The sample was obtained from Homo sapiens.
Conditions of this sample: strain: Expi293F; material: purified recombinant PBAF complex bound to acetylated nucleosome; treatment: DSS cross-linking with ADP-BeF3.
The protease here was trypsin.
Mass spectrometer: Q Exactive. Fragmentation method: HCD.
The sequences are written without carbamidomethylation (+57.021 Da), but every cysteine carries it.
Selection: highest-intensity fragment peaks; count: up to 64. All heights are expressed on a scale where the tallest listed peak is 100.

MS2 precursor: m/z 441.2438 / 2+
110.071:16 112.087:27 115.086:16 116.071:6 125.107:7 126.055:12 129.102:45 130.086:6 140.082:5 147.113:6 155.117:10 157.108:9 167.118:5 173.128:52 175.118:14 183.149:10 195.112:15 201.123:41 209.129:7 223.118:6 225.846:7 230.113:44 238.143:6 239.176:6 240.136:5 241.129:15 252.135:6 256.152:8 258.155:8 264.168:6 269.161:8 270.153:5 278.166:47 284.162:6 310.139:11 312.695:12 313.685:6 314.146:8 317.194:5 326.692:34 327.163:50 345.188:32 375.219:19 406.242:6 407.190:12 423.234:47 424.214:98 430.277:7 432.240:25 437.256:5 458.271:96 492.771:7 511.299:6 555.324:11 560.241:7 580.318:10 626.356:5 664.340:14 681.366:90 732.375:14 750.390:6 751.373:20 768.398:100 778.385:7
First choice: LSTRPPPN (0.99)
PTMs: none | Elemental formula: C38H64N12O12 | Theoretical neutral mass: 880.4767 Da | Precursor mass error: -4.1 ppm | Cleavages seen: 7 of 7 | Source protein: Bromodomain-containing protein 7 (BRD7, Q9NPI1) | Taxon: Homo sapiens | Measured neutral mass: 880.473 Da | Peptide ends: one end was not made by the enzyme
Peak identities:
230.113 y2
327.163 y3
424.214 y4
580.318 y5
681.366 y6
768.398 y7
201.123 b2
458.271 b4
555.324 b5
278.166 b5 2+
326.692 b6 2+
375.219 b7 2+
310.139 y3-NH3
407.190 y4-NH3
664.340 y6-NH3
750.390 y7-H2O
751.373 y7-NH3
284.162 b3-H2O
269.161 b5-H2O 2+
173.128 a2
430.277 a4
432.240 parent-H2O 2+
167.118 internal PP-CO
195.112 internal PP
258.155 internal TR
345.188 internal STR
112.087 immonium R-NH3